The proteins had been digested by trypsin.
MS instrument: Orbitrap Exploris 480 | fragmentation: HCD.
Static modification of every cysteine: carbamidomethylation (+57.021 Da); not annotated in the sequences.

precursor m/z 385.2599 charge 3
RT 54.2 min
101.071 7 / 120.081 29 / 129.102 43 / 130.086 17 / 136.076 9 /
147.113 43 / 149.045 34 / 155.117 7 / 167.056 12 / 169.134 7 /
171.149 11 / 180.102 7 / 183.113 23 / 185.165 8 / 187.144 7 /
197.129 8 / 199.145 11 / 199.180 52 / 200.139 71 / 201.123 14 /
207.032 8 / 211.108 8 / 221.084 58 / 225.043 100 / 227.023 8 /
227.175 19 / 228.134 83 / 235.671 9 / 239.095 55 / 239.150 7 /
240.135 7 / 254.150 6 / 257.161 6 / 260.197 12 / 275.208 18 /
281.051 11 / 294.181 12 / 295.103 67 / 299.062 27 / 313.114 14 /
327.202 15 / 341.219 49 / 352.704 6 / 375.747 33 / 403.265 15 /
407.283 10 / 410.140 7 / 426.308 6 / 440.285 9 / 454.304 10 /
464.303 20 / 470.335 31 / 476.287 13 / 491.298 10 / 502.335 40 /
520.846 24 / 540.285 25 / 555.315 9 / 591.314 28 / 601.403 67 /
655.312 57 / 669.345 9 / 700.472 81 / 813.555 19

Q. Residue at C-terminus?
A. Lysine, written K.

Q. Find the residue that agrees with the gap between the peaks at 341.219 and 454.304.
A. The gap is 113.085, which matches leucine or isoleucine (L/I), residue mass 113.084.

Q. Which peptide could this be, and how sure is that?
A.
1. ILNIVVVQKK: 99%

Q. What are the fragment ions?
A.
imm Q: 101.071
y1-H2O: 129.102
y1-NH3: 130.086
y1: 147.113
a2: 199.180
b2: 227.175
y2: 275.208
int(NIV): 327.202
b3: 341.219
y3: 403.265
y7++: 407.283
a4: 426.308
int(LNIV): 440.285
b4: 454.304
y8++: 464.303
y4: 502.335
y9++: 520.846
y5: 601.403
y6: 700.472
y7: 813.555